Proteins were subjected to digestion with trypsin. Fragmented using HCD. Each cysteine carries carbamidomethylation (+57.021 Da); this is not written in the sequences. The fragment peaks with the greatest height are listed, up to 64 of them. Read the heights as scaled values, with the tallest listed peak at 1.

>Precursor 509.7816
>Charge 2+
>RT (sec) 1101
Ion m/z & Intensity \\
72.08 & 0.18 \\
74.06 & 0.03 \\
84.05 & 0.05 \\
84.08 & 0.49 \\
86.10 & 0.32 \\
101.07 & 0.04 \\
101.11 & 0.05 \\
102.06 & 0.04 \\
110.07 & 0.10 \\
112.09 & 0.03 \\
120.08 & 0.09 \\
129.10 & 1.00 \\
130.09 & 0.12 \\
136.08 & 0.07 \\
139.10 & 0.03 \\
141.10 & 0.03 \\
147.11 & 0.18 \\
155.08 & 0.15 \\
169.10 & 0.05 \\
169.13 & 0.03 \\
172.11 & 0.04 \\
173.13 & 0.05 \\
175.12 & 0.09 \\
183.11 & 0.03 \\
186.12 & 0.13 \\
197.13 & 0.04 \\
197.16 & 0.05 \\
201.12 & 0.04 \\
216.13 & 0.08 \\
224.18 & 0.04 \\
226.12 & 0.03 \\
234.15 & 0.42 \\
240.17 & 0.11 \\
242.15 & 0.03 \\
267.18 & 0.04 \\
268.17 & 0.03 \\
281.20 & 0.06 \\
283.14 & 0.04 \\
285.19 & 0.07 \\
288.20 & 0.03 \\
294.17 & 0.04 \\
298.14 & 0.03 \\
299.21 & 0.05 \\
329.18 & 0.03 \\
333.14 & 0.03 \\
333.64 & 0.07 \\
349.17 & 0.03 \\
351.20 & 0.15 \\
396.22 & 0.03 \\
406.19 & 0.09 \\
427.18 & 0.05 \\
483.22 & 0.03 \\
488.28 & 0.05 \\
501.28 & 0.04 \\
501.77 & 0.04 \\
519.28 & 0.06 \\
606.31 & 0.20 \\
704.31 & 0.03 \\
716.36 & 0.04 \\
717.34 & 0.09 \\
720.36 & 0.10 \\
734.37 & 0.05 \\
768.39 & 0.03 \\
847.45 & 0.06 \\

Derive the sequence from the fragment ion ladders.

Taking the precursor at m/z 509.7816 with its charge of 2+, we get a neutral mass of 1017.549 Da.

Reading from the C-terminal end, the y series starts at water plus a proton (19.018):
y1 147.11: +128.09 = K
y2 234.15: +87.04 = S
y3 349.17: +115.02 = D
y4 406.19: +57.02 = G
y5 519.28: +113.09 = L/I
y6 606.31: +87.03 = S
y7 734.37: +128.06 = Q
y8 847.45: +113.08 = L/I
Interval from the last y ion to the full peptide (MH+): 171.11 = K with the terminal +43.01

b series, reading in from the N-terminus, initial value a proton (1.007):
b1 172.11: +171.10 = K with the terminal +43.01
b2 285.19: +113.08 = L/I

Match: (carb)-KIQSLGDSK, calculated mass 1017.545 Da. The mass differences alone cannot distinguish L from I.

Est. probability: 99%
Annotation: 147.11 -> y1 | 234.15 -> y2 | 349.17 -> y3 | 406.19 -> y4 | 519.28 -> y5 | 606.31 -> y6 | 734.37 -> y7 | 847.45 -> y8 | 172.11 -> b1 | 285.19 -> b2 | 129.10 -> y1-18 | 130.09 -> y1-17 | 216.13 -> y2-18 | 716.36 -> y7-18 | 717.34 -> y7-17 | 267.18 -> b2-18 | 268.17 -> b2-17 | 396.22 -> b3-17 | 768.39 -> b7-17 | 329.18 -> internal IQS | 84.05 -> immonium Q-17 | 84.08 -> immonium K-17 | 86.10 -> immonium L/I | 101.07 -> immonium Q | 101.11 -> immonium K